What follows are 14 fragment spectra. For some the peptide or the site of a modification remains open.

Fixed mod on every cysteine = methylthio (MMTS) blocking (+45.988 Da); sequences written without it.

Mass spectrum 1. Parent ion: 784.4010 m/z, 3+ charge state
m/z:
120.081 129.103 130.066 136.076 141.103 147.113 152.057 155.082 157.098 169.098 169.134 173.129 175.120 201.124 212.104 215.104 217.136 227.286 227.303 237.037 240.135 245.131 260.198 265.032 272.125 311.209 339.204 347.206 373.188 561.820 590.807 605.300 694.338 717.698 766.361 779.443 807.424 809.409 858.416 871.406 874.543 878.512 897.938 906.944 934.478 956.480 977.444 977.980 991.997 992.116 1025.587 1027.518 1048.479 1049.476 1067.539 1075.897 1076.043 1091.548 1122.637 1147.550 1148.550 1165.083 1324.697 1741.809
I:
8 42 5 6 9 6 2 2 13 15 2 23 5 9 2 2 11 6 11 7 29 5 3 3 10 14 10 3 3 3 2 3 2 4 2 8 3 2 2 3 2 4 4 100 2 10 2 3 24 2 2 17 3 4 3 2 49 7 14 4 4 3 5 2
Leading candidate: TVPAAVPAIVFLSGGQSEEEATR with a sodium ion in place of a proton (+21.982 Da); the site is not settled (prob. 40%)
Assigned peaks: 175.120 -> y1, 347.206 -> y3, 766.361 -> y14 2+, 858.416 -> y16 2+, 906.944 -> y17 2+, 956.480 -> y18 2+, 991.997 -> y19 2+, 1027.518 -> y20 2+, 1076.043 -> y21 2+, 717.698 -> y21 3+, 201.124 -> b2, 897.938 -> y17-H2O 2+, 1067.539 -> y21-NH3 2+, 173.129 -> a2, 141.103 -> int. PA-CO, 169.098 -> int. PA, 240.135 -> int. PAA, 339.204 -> int. VPAA, 120.081 -> F immonium

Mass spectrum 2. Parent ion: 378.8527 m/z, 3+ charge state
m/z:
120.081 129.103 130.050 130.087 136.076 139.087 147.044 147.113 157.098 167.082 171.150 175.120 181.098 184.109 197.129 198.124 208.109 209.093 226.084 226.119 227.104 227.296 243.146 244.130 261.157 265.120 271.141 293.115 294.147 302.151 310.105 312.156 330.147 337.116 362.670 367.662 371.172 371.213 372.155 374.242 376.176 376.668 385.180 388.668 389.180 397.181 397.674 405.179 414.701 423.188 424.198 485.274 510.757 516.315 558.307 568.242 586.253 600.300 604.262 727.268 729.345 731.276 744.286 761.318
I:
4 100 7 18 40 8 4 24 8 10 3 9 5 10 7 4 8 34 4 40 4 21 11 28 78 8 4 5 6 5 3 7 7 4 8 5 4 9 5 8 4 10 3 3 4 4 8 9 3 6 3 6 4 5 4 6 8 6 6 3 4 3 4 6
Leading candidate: NKYEDE(-h2o)INK (prob. 50%); else NKYED(-h2o)EINK (prob. 30%); else NKYE(-h2o)DEINK (prob. 10%)
Assigned peaks (first sequence): 147.113 -> y1, 261.157 -> y2, 374.242 -> y3, 485.274 -> y4, 600.300 -> y5, 729.345 -> y6, 510.757 -> y8 2+, 243.146 -> b2, 761.318 -> b6, 129.103 -> y1-H2O, 130.087 -> y1-NH3, 244.130 -> y2-NH3, 226.119 -> b2-NH3, 389.180 -> b3-NH3, 744.286 -> b6-NH3, 372.155 -> b6-H2O 2+, 265.120 -> int. YE-CO, 293.115 -> int. YE, 136.076 -> Y immonium

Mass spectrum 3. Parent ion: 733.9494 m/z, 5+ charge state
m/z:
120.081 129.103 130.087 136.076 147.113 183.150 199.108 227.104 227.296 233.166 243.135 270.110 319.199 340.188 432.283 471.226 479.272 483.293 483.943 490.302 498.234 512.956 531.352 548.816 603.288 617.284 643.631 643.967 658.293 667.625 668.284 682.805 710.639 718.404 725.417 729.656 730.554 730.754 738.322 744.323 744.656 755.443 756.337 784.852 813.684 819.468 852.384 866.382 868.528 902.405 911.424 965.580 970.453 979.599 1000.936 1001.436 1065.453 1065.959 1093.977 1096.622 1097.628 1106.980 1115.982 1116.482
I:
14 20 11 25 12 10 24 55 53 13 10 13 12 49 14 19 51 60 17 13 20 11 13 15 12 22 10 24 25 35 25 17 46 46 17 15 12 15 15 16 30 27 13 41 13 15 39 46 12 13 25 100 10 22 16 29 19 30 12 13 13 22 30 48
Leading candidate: RPEDIGAGDQGHMFGYAT(-h2o)DETPELMPLSHVLATK (prob. 55%); else RPEDIGAGDQGHMFGYATD(-h2o)ETPELMPLSHVLATK (prob. 30%)
Assigned peaks (first sequence): 147.113 -> y1, 319.199 -> y3, 432.283 -> y4, 531.352 -> y5, 755.443 -> y7, 868.528 -> y8, 965.580 -> y9, 483.293 -> y9 2+, 1096.622 -> y10, 548.816 -> y10 2+, 718.404 -> y13 2+, 479.272 -> y13 3+, 512.956 -> y14 3+, 498.234 -> b4, 911.424 -> b9, 617.284 -> b12 2+, 682.805 -> b13 2+, 756.337 -> b14 2+, 784.852 -> b15 2+, 866.382 -> b16 2+, 1000.936 -> b19 2+, 667.625 -> b19 3+, 1065.453 -> b20 2+, 710.639 -> b20 3+, 1115.982 -> b21 2+, 744.323 -> b21 3+, 129.103 -> y1-H2O, 130.087 -> y1-NH3, 1106.980 -> b21-H2O 2+, 730.554 -> precursor-NH3 5+, 199.108 -> int. TP, 227.104 -> int. PE, 243.135 -> int. EL, 270.110 -> int. AT(-h2o)D, 340.188 -> int. PEL, 471.226 -> int. PELM, 120.081 -> F immonium, 136.076 -> Y immonium, 730.754 -> precursor-NH3 5+ iso1, 744.656 -> b21 3+ iso1, 1001.436 -> b19 2+ iso1, 1065.959 -> b20 2+ iso1, 1097.628 -> y10 iso1, 1116.482 -> b21 2+ iso1

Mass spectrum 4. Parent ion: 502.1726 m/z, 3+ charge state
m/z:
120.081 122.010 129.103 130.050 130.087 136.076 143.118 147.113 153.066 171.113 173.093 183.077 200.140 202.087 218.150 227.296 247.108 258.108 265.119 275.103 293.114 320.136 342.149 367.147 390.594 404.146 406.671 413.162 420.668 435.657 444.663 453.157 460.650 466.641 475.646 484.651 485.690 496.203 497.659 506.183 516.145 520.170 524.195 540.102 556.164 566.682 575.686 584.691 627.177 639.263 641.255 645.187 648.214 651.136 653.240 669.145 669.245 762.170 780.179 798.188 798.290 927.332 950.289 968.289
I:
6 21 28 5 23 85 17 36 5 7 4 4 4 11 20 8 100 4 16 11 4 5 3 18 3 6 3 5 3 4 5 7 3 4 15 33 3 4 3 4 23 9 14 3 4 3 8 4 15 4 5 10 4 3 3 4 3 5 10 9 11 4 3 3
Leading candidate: EYEATLEECCAK plus an aluminium ion in place of three protons (+23.958 Da), site not determined (prob. 90%)
Source protein: Albumin (ALB, P02769)
Residues: 375-386
Assigned peaks: 147.113 -> y1, 218.150 -> y2, 367.147 -> y3, 516.145 -> y4, 645.187 -> y5, 798.188 -> y6, 293.114 -> b2, 129.103 -> y1-H2O, 130.087 -> y1-NH3, 200.140 -> y2-H2O, 627.177 -> y5-H2O, 780.179 -> y6-H2O, 390.594 -> y6-H2O 2+, 497.659 -> y8-H2O 2+, 275.103 -> b2-H2O, 404.146 -> b3-H2O, 265.119 -> a2, 173.093 -> int. AT, 136.076 -> Y immonium

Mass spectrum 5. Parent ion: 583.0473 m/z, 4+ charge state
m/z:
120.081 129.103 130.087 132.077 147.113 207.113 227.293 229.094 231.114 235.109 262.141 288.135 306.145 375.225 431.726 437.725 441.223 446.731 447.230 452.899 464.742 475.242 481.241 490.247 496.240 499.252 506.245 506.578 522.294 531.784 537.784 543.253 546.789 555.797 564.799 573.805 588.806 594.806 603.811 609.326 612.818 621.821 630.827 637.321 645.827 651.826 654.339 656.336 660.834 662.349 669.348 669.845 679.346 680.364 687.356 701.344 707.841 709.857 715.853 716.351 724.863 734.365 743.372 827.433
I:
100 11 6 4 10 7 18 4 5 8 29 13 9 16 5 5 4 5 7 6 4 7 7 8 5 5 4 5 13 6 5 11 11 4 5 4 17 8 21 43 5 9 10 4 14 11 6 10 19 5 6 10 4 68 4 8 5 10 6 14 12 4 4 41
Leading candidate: EREQIK(hex)SLNNQFASFIDK (prob. 85%)
Precursor error: +0.1 ppm
Source protein: Keratin, type II cytoskeletal 1 (KRT1, P04264)
Residues: 180-197
Residues the ladder does not order: E1-Q4, K6-L8, N10-Q11
Assigned peaks: 147.113 -> y1, 262.141 -> y2, 375.225 -> y3, 522.294 -> y4, 609.326 -> y5, 680.364 -> y6, 827.433 -> y7, 543.253 -> b4, 656.336 -> b5, 573.805 -> b8 2+, 630.827 -> b9 2+, 129.103 -> y1-H2O, 130.087 -> y1-NH3, 662.349 -> y6-H2O, 464.742 -> b6-H2O 2+, 564.799 -> b8-H2O 2+, 621.821 -> b9-H2O 2+, 207.113 -> int. SF-CO, 229.094 -> int. NN, 235.109 -> int. SF, 288.135 -> int. FAS-H2O, 306.145 -> int. FAS, 120.081 -> F immonium

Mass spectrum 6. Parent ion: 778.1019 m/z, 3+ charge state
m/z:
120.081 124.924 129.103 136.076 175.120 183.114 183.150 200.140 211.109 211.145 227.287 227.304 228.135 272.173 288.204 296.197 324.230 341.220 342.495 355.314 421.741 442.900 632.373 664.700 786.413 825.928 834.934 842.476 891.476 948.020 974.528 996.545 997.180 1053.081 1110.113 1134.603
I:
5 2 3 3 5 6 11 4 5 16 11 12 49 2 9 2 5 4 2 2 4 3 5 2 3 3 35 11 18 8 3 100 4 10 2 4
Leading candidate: not identified

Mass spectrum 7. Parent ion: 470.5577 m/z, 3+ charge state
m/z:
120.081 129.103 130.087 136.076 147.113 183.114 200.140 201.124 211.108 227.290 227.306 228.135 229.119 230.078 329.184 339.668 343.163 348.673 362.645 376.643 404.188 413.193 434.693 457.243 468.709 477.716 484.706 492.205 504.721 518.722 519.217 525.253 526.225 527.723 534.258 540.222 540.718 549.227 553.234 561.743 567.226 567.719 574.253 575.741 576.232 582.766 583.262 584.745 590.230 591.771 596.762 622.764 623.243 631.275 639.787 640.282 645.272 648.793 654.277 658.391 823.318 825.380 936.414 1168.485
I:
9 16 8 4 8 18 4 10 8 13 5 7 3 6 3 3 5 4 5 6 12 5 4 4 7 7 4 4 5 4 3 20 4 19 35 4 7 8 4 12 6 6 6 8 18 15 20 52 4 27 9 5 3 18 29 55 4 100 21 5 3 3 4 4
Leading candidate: LNDLEEALQQAK with a calcium ion in place of two protons (+37.947 Da) (unlocalised) (prob. 90%)
Source protein: Keratin, type II cytoskeletal 2 epidermal (KRT2, P35908)
Residues: 442-453
Assigned peaks: 147.113 -> y1, 658.391 -> y6, 825.380 -> y7, 413.193 -> y7 2+, 477.716 -> y8 2+, 534.258 -> y9 2+, 591.771 -> y10 2+, 648.793 -> y11 2+, 228.135 -> b2, 343.163 -> b3, 823.318 -> b7, 129.103 -> y1-H2O, 130.087 -> y1-NH3, 201.124 -> y2-NH3, 329.184 -> y3-NH3, 457.243 -> y4-NH3, 404.188 -> y7-H2O 2+, 468.709 -> y8-H2O 2+, 525.253 -> y9-H2O 2+, 582.766 -> y10-H2O 2+, 583.262 -> y10-NH3 2+, 639.787 -> y11-H2O 2+, 640.282 -> y11-NH3 2+, 211.108 -> b2-NH3, 200.140 -> a2, 229.119 -> int. DL, 230.078 -> int. ND

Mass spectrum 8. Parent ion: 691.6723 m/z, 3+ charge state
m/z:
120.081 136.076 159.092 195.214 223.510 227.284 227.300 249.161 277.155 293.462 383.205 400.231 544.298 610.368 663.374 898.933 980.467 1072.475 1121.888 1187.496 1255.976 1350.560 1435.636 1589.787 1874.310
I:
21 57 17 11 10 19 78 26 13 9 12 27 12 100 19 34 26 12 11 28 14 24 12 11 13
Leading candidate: IYELMDAVDDYIPIPQR with a sodium ion in place of a proton (+21.982 Da) (unlocalised) (prob. 40%)
Assigned peaks: 400.231 -> y3, 610.368 -> y5, 898.933 -> y15 2+, 980.467 -> y16 2+, 277.155 -> b2, 1072.475 -> b9, 1187.496 -> b10, 1350.560 -> b11, 383.205 -> y3-NH3, 249.161 -> a2, 136.076 -> Y immonium

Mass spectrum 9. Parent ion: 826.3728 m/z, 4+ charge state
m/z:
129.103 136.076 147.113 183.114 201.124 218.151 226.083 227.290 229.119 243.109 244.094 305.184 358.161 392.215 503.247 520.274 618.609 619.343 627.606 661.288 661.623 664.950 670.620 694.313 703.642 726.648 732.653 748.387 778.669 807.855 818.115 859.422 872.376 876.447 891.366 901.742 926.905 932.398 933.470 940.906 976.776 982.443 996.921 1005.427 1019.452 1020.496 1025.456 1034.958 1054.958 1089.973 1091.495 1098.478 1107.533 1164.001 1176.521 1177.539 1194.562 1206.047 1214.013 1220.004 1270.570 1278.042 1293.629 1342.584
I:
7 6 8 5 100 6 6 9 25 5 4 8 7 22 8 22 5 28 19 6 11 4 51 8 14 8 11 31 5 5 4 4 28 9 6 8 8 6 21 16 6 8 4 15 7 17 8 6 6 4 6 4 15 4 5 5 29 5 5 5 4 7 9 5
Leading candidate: DIENQYETQITQIEHEVSSSGQEVQSSAK, carrying a potassium ion in place of a proton (+37.956 Da) at an undetermined site (prob. 90%)
Source protein: Keratin, type I cytoskeletal 9 (KRT9, P35527)
Residues: 340-368
Assigned peaks: 147.113 -> y1, 218.151 -> y2, 305.184 -> y3, 392.215 -> y4, 520.274 -> y5, 619.343 -> y6, 748.387 -> y7, 876.447 -> y8, 933.470 -> y9, 1020.496 -> y10, 1107.533 -> y11, 1194.562 -> y12, 1293.629 -> y13, 1034.958 -> y19 2+, 1091.495 -> y20 2+, 1206.047 -> y22 2+, 1270.570 -> y23 2+, 901.742 -> y24 3+, 982.443 -> y26 3+, 1025.456 -> y27 3+, 229.119 -> b2, 358.161 -> b3, 940.906 -> b15 2+, 1005.427 -> b16 2+, 1054.958 -> b17 2+, 1098.478 -> b18 2+, 1214.013 -> b21 2+, 1278.042 -> b22 2+, 1342.584 -> b23 2+, 129.103 -> y1-H2O, 503.247 -> y5-NH3, 859.422 -> y8-NH3, 1177.539 -> y12-NH3, 932.398 -> b15-NH3 2+, 996.921 -> b16-NH3 2+, 1089.973 -> b18-NH3 2+, 1176.521 -> b20-H2O 2+, 201.124 -> a2, 226.083 -> int. EN-H2O, 243.109 -> int. NQ, 244.094 -> int. EN, 136.076 -> Y immonium

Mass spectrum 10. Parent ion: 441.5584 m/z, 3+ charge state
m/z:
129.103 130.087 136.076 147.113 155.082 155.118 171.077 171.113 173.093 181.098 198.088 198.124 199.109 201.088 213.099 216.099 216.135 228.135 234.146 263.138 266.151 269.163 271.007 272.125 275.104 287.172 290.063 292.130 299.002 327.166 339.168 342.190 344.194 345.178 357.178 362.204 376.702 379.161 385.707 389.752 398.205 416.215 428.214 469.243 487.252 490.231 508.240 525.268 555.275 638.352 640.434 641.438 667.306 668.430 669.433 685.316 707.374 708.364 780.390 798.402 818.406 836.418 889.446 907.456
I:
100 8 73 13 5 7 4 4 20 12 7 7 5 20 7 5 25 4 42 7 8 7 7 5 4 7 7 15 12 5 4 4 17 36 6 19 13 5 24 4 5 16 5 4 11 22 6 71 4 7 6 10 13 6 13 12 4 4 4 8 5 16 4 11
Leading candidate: SKAEAES(-h2o)LYQSK (prob. 50%); else SKAEAE(-h2o)SLYQSK (prob. 40%)
Source protein: Keratin, type II cytoskeletal 1 (KRT1, P04264)
Residues: 365-376
Assigned peaks (first sequence): 147.113 -> y1, 234.146 -> y2, 362.204 -> y3, 525.268 -> y4, 263.138 -> y4 2+, 638.352 -> y5, 707.374 -> y6, 836.418 -> y7, 907.456 -> y8, 216.135 -> b2, 287.172 -> b3, 416.215 -> b4, 487.252 -> b5, 685.316 -> b7, 798.402 -> b8, 129.103 -> y1-H2O, 130.087 -> y1-NH3, 344.194 -> y3-H2O, 345.178 -> y3-NH3, 173.093 -> y3-NH3 2+, 508.240 -> y4-NH3, 818.406 -> y7-H2O, 889.446 -> y8-H2O, 198.124 -> b2-H2O, 199.109 -> b2-NH3, 269.163 -> b3-H2O, 398.205 -> b4-H2O, 469.243 -> b5-H2O, 667.306 -> b7-H2O, 780.390 -> b8-H2O, 198.088 -> int. QS-H2O, 201.088 -> int. AE, 216.099 -> int. QS, 272.125 -> int. AEA, 292.130 -> int. YQ, 379.161 -> int. YQS, 136.076 -> Y immonium

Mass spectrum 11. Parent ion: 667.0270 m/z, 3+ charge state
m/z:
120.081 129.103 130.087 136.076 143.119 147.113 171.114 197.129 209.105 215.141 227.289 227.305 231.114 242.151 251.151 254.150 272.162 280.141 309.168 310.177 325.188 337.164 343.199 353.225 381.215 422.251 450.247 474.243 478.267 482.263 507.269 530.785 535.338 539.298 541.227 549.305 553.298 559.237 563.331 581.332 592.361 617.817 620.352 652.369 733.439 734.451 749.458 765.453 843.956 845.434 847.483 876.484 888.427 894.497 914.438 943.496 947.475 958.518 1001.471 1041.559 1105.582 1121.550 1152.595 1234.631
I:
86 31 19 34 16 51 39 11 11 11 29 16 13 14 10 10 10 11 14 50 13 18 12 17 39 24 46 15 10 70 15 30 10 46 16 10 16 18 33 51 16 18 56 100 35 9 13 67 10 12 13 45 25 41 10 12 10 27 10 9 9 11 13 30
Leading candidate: LGAAHLGLNQ(-nh3)FELAVTAYK (prob. 70%); else LGAAHLGLN(-nh3)QFELAVTAYK (prob. 5%)
Assigned peaks (first sequence): 147.113 -> y1, 310.177 -> y2, 381.215 -> y3, 482.263 -> y4, 581.332 -> y5, 652.369 -> y6, 765.453 -> y7, 894.497 -> y8, 1041.559 -> y9, 1152.595 -> y10, 843.956 -> y15 2+, 943.496 -> y18 2+, 171.114 -> b2, 242.151 -> b3, 450.247 -> b5, 563.331 -> b6, 620.352 -> b7, 733.439 -> b8, 847.483 -> b9, 958.518 -> b10, 1105.582 -> b11, 553.298 -> b11 2+, 1234.631 -> b12, 617.817 -> b12 2+, 129.103 -> y1-H2O, 130.087 -> y1-NH3, 876.484 -> y8-H2O, 143.119 -> a2, 422.251 -> a5, 535.338 -> a6, 592.361 -> a7, 209.105 -> int. AH, 251.151 -> int. HL, 254.150 -> int. AVT-H2O, 272.162 -> int. AVT, 280.141 -> int. AAH, 337.164 -> int. GAAH, 343.199 -> int. AVTA, 120.081 -> F immonium, 136.076 -> Y immonium

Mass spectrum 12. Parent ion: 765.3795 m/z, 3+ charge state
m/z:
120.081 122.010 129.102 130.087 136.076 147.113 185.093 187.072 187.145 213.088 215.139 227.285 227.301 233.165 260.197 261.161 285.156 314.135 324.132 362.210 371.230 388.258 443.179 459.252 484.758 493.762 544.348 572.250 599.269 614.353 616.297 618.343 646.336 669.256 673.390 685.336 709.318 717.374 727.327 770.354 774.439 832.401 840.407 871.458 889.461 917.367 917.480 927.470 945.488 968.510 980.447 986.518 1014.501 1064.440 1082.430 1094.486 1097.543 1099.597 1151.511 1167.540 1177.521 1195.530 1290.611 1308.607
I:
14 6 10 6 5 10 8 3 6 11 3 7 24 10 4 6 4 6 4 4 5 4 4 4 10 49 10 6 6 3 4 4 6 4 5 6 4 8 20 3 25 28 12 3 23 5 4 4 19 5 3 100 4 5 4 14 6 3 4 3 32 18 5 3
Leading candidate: LFTFHADICTLPDTEK(fo)QIK (prob. 90%)
Precursor error: +1.9 ppm
Source protein: Albumin (ALB, P02769)
Residues: 529-547
Residues the ladder does not order: L1-F2, F4-H5
Assigned peaks: 147.113 -> y1, 260.197 -> y2, 388.258 -> y3, 544.348 -> y4, 673.390 -> y5, 774.439 -> y6, 889.461 -> y7, 986.518 -> y8, 493.762 -> y8 2+, 1099.597 -> y9, 261.161 -> b2, 362.210 -> b3, 646.336 -> b5, 717.374 -> b6, 832.401 -> b7, 945.488 -> b8, 1094.486 -> b9, 1195.530 -> b10, 1308.607 -> b11, 129.102 -> y1-H2O, 130.087 -> y1-NH3, 371.230 -> y3-NH3, 871.458 -> y7-H2O, 968.510 -> y8-H2O, 484.758 -> y8-H2O 2+, 927.470 -> b8-H2O, 1177.521 -> b10-H2O, 1290.611 -> b11-H2O, 233.165 -> a2, 618.343 -> a5, 1167.540 -> a10, 185.093 -> int. PD-CO, 187.072 -> int. AD, 187.145 -> int. TL-CO, 213.088 -> int. PD, 215.139 -> int. TL, 285.156 -> int. K(fo)Q, 314.135 -> int. PDT, 324.132 -> int. HAD, 443.179 -> int. PDTE, 599.269 -> int. PDTEK(fo), 727.327 -> int. PDTEK(fo)Q, 120.081 -> F immonium

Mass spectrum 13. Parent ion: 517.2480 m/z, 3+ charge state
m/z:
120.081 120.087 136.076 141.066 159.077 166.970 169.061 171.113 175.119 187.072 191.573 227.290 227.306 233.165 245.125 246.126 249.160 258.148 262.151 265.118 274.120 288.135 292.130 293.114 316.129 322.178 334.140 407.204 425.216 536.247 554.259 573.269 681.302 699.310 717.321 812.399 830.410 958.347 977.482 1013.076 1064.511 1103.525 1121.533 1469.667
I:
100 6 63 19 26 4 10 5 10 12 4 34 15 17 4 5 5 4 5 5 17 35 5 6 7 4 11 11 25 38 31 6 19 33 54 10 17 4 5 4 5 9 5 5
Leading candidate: not identified

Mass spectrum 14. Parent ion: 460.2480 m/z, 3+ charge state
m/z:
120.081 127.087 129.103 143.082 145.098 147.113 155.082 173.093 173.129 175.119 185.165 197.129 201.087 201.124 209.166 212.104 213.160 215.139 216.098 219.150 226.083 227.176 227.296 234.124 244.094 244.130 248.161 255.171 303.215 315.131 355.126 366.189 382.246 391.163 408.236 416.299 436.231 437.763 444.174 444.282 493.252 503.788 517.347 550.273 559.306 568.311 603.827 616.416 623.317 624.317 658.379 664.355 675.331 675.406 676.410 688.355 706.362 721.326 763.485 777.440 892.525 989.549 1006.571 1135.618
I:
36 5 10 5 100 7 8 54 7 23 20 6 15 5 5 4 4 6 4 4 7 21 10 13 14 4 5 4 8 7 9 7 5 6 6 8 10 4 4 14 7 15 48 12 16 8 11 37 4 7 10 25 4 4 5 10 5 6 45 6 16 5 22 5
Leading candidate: TAAENEFVT(fo)LKK (prob. 75%); else TAAENEFVTLK(fo)K (prob. 10%)
Assigned peaks (first sequence): 147.113 -> y1, 517.347 -> y4, 616.416 -> y5, 763.485 -> y6, 382.246 -> y6 2+, 892.525 -> y7, 1006.571 -> y8, 503.788 -> y8 2+, 1135.618 -> y9, 568.311 -> y9 2+, 603.827 -> y10 2+, 173.093 -> b2, 244.130 -> b3, 129.103 -> y1-H2O, 437.763 -> y7-H2O 2+, 989.549 -> y8-NH3, 559.306 -> y9-H2O 2+, 155.082 -> b2-H2O, 145.098 -> a2, 143.082 -> int. AA, 201.087 -> int. AE, 226.083 -> int. EN-H2O, 244.094 -> int. EN, 315.131 -> int. AEN, 120.081 -> F immonium

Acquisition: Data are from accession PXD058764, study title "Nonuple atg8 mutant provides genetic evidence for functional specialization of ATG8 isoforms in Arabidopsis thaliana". The sample is from Arabidopsis thaliana. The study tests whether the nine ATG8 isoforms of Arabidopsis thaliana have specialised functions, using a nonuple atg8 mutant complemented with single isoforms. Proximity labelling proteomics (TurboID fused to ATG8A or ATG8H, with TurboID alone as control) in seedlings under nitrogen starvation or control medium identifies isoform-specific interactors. Recorded for this sample: strain: Col-0; material: seedlings, 7-day-old; extract: streptavidin pull-down of biotinylated proteins, on-bead trypsin digest. Protease used: trypsin. Spectra were recorded on Orbitrap Exploris 480 using HCD fragmentation.